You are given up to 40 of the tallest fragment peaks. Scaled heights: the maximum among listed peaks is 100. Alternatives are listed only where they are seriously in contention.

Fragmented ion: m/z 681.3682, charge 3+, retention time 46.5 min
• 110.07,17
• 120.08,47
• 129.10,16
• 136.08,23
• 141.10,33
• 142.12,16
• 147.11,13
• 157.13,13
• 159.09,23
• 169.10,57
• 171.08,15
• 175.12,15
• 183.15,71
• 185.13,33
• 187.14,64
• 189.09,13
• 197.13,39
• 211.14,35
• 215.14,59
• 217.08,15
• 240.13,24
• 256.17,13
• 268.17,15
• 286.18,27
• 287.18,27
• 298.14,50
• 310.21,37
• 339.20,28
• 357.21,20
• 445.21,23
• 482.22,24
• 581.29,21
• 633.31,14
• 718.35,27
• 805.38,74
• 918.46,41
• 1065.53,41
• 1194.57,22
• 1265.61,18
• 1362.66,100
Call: LTIAAPLPAEFLSHVC[+57.0215]FR
Chance of being right: 0.99
Other candidates: n/a
Modified residues: carbamidomethylation on C16
Precursor error: +0.4 ppm
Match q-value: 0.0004
Precursor neutral mass: 2041.083 Da
Residues whose order the peaks leave open: L1-T2, I3-L7, C16-F17
Explained peaks: y1+ +R at 175.12; y3+ +C[+57.0215]F at 482.22; y4+ +V at 581.29; y5+ +H at 718.35; y6+ +S at 805.38; y7+ +L at 918.46; y8+ +F at 1065.53; y9+ +E at 1194.57; y10+ +A at 1265.61; y10++ at 633.31; y11+ +P at 1362.66; b2+ +LT at 215.14; b2-H2O+ at 197.13; b3-H2O+ at 310.21; a2+ at 187.14; internal AP-CO at 141.10; internal IA-CO at 157.13; internal AP at 169.10; internal PL-CO at 183.15; internal IA at 185.13; internal PL at 211.14; internal AAP at 240.13; internal IAA at 256.17; internal TIA-H2O at 268.17; internal TIA at 286.18; internal PAE at 298.14; internal TIAA at 357.21; internal PAEF at 445.21; imm(H) at 110.07; imm(F) at 120.08

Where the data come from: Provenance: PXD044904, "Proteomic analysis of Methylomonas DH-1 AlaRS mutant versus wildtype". Species: Methylomonas sp. Cell lysate proteins (100 µg) in TEAB reduced with DTT, alkylated with IAA, trypsin-digested, desalted on Oasis HLB; nanoLC on PepMap C18 50 cm, 130 min gradient; Q Exactive Plus positive mode, data-dependent top 12. Sample details: strain: DH-1; material: cells; medium: nitrate mineral salts medium with 20% methane. Digestion: trypsin. Measured on Q Exactive Plus (HCD).